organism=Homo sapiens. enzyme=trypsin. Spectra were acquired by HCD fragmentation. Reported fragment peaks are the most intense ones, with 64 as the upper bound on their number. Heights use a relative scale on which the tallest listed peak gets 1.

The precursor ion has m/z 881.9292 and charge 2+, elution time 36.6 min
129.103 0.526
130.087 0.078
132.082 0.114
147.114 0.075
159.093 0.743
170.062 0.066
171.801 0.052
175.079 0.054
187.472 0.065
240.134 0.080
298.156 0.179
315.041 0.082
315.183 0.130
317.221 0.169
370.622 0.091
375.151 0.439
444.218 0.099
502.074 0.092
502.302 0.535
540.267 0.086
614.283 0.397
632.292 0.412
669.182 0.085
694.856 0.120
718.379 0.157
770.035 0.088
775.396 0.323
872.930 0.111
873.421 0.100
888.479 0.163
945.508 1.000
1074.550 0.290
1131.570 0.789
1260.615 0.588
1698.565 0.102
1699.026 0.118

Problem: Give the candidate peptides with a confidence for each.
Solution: MGWKEGEGLGSEGQGIK (near certain)

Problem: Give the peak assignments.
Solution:
129.103,y1-18
130.087,y1-17
147.114,y1
159.093,Imm-W
315.183,WK internal
317.221,y3
375.151,b3
502.302,y5
614.283,b5-18
632.292,b5
694.856,y14^2
718.379,y7
775.396,y8
872.930,parent-18^2
873.421,parent-17^2
888.479,y9
945.508,y10
1074.550,y11
1131.570,y12
1260.615,y13

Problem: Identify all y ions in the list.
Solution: y1, y3, y5, y7, y8, y9, y10, y11, y12, y13 and y14.

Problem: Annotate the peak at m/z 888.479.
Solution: Assignment for m/z 888.479: y9, i.e. the last 9 residues (LGSEGQGIK), charge 1+.

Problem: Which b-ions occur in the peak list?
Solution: b3 and b5.